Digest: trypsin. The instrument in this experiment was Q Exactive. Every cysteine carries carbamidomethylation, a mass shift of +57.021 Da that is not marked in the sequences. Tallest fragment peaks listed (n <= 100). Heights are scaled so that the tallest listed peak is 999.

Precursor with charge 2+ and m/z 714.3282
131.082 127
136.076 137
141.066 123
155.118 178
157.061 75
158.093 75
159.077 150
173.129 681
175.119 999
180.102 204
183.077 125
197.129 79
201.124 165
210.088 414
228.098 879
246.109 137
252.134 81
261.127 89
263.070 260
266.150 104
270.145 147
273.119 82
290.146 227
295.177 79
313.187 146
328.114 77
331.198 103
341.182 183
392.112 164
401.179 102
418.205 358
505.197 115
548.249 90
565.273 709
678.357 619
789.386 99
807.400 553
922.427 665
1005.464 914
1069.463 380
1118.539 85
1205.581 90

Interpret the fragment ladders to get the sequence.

The precursor appears at m/z 714.3282 with charge 2+; its neutral mass is 1426.642 Da.

The y ladder begins at 19.018 (water plus a proton) and is read from the C-terminus:
y1 175.119: +156.101 = R
y2 290.146: +115.027 = D
y3 418.205: +128.059 = Q
y4 565.273: +147.068 = F
y5 678.357: +113.084 = L/I
y6 807.400: +129.043 = E
y7 922.427: +115.027 = D
y8 1069.463: +147.036 = M(+15.99)
MH+ - last y ion: 358.19 = a stretch of undetermined residues

b fragments, read from the N-terminus, starting with one proton (1.007):
b2 159.077: +158.070 = tentatively A + S, or G + T, order unknown
b3 246.109: +87.032 = S

Given the precursor mass, the b ion at 246.109 and the y ion at 1069.463 break bonds that are 113.08 apart: L/I

The steps fix [158.070]SLM[Oxidation]DELFQDR, where a mass stands for residues that they leave open. Any L could be I.

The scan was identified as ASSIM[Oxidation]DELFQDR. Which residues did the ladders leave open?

AS accounts for the 158.070 gap (calc. 158.069).
The whole peptide comes to 1426.640 Da, against 1426.642 measured.

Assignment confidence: 0.99
Fragment ions: 131.082 is a2, 141.066 is b2-H2O, 158.093 is y1-NH3, 159.077 is b2, 173.129 is SI-CO internal, 175.119 is y1, 201.124 is SI internal, 228.098 is b3-H2O, 246.109 is b3, 261.127 is IM[Oxidation] internal, 263.070 is M[Oxidation]D internal, 273.119 is y2-NH3, 290.146 is y2, 341.182 is b4-H2O, 392.112 is M[Oxidation]DE internal, 401.179 is y3-NH3, 418.205 is y3, 505.197 is IM[Oxidation]DE internal, 548.249 is y4-NH3, 565.273 is y4, 678.357 is y5, 789.386 is y6-H2O, 807.400 is y6, 922.427 is y7, 1005.464 is y8-CH4SO, 1069.463 is y8, 1205.581 is y10-CH4SO